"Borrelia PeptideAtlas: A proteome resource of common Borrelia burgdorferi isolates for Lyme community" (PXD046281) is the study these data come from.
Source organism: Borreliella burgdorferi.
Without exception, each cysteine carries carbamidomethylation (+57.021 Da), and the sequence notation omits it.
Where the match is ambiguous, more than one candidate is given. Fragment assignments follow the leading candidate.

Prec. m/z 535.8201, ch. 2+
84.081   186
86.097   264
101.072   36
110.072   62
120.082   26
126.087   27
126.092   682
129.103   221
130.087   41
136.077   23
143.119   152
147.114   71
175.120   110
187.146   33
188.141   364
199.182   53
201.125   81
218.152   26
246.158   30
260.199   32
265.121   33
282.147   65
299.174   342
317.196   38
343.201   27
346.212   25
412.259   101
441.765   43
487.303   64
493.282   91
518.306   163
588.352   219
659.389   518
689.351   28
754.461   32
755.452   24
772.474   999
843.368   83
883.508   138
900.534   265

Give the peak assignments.
147.114 y1 +K, 260.199 y2 +I, 659.389 y5 +ENR, 772.474 y6 +L, 299.174 b2 +[Acetyl]-QK, 412.259 b3 +L, 129.103 y1-H2O, 130.087 y1-NH3, 754.461 y6-H2O, 755.452 y6-NH3, 282.147 b2-NH3, 84.081 imm(K-NH3), 86.097 imm(L/I), 101.072 imm(Q)

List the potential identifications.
{"[Acetyl]-QKLENRIK": 0.99}